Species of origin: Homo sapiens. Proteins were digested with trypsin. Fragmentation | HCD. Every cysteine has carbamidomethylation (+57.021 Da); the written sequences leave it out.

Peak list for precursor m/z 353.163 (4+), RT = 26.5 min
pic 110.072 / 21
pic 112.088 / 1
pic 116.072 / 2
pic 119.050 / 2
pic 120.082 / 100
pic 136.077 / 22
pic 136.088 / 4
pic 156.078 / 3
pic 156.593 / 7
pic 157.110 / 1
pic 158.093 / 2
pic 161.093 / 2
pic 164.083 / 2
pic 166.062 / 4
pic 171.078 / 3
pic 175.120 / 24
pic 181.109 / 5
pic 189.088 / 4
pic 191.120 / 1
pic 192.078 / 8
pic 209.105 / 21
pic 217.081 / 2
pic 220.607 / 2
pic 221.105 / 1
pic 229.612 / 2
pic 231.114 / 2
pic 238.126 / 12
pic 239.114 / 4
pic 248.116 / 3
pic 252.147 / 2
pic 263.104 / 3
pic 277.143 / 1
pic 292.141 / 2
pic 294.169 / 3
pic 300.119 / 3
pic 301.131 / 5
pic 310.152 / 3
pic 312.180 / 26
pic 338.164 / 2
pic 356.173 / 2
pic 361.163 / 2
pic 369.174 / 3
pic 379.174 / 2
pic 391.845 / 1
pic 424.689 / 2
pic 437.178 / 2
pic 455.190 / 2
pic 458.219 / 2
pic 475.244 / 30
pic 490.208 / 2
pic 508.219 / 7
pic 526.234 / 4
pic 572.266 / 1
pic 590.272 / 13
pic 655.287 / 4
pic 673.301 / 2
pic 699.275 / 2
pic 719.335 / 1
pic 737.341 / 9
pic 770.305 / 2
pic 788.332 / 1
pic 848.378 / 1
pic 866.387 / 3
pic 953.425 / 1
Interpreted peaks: 120.082 -> immonium F; 475.244 -> y3; 312.180 -> y2; 175.120 -> y1; 136.077 -> immonium Y; 110.072 -> immonium H; 209.105 -> AH internal; 590.272 -> y4; 238.126 -> y3 2+; 737.341 -> y5; 156.593 -> y2 2+; 181.109 -> AH-CO internal; 301.131 -> YH internal; 189.088 -> TS internal; 655.287 -> b6-H2O; 239.114 -> HT internal; 310.152 -> AHT internal; 263.104 -> FN(deam) internal; 369.174 -> y5 2+; 294.169 -> y2-H2O; 171.078 -> TS-H2O internal; 866.387 -> y6; 229.612 -> y3-NH3 2+; 673.301 -> b6; 217.081 -> SE internal; 356.173 -> b3; 158.093 -> y1-NH3; 161.093 -> TS-CO internal; 424.689 -> y6-H2O 2+; 455.190 -> HTSE internal; 458.219 -> y3-NH3; 292.141 -> AHT-H2O internal; 338.164 -> b3-H2O; 848.378 -> y6-H2O; 157.110 -> y1-H2O; 953.425 -> y7; 221.105 -> HT-H2O internal; 112.088 -> immonium R-NH3; 191.120 -> a2
Candidate: FAHTSEFN(deam)YHR (confident)
Modifications: deamidation on N8 | Molecular formula: C64H84N18O19 | Backbone bonds with an ion: 8 of 10 | Measured neutral mass: 1408.623 Da | Residues whose order the peaks leave open: F1-H3